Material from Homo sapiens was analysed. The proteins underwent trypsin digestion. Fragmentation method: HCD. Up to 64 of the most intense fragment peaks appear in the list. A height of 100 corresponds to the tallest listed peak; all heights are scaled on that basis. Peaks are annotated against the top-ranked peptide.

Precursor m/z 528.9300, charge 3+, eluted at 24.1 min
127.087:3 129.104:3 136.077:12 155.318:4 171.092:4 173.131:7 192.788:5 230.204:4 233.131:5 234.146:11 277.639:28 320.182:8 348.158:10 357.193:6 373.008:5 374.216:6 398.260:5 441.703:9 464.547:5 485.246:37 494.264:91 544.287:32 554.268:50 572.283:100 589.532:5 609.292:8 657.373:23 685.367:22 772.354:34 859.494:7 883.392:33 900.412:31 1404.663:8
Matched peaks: 234.146 is y2 | 494.264 is y4 | 609.292 is y5 | 772.354 is y6 | 900.412 is y7 | 357.193 is b3 | 485.246 is b4 | 572.283 is b5 | 685.367 is b6 | 129.104 is y1-H2O | 883.392 is y7-NH3 | 441.703 is y7-H2O²⁺ | 554.268 is b5-H2O | 277.639 is b5-H2O²⁺ | 544.287 is a5 | 657.373 is a6 | 348.158 is int(PYS) | 136.077 is Imm-Y
Call: REAQSIQYDPYSK
Confidence: 99%
PTMs: none; Formula: C69H105N19O24; Mass error: +6.4 ppm; Matched intensity: 87%; Bonds covered: 8 of 12; Species: Homo sapiens